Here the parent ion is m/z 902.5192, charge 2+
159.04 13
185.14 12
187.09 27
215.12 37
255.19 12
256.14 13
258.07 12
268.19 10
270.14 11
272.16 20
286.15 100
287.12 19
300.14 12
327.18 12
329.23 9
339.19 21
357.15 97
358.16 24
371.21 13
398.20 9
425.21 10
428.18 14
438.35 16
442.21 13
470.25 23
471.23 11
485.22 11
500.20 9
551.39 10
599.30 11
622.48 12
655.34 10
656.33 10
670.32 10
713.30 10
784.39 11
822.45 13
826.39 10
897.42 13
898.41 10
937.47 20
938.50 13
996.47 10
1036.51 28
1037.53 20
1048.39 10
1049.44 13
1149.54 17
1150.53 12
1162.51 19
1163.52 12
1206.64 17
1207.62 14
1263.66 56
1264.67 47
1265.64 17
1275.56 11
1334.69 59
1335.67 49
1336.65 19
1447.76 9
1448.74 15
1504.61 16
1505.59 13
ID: DVAAIAGGLVDAEALVALK[Label:13C(6)15N(2)]
Match probability: 99%
Other candidates: none close
Theoretical neutral mass: 1803.0233 Da; Matched intensity: 64%; Source protein: NADH-ubiquinone oxidoreductase 75 kDa subunit, mitochondrial (NDUFS1, P28331); Residues: 337-355; Taxon: Homo sapiens; Measured neutral mass: 1803.024 Da; Order not shown by the fragments: D1-V2, A12-E13, L18-K19
Assigned peaks: 187.09 (a2), 215.12 (b2), 258.07 (a3), 268.19 (y2), 286.15 (b3), 339.19 (y3), 357.15 (b4), 358.16 (b4 iso1), 438.35 (y4), 442.21 (a5), 470.25 (b5), 551.39 (y5), 622.48 (y6), 655.34 (b8), 822.45 (y8), 937.47 (y9), 938.50 (y9 iso1), 1036.51 (y10), 1037.53 (y10 iso1), 1149.54 (y11), 1150.53 (y11 iso1), 1206.64 (y12), 1207.62 (y12 iso1), 1263.66 (y13), 1264.67 (y13 iso1), 1334.69 (y14), 1335.67 (y14 iso1), 1447.76 (y15 or b16-H2O)

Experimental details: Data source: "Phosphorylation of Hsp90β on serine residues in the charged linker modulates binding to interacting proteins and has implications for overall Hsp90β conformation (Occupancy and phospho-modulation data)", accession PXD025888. The biological material was derived from Homo sapiens. The instrument in this experiment was Orbitrap Fusion. Fragment masses are of low resolution, good to about 0.5 m/z.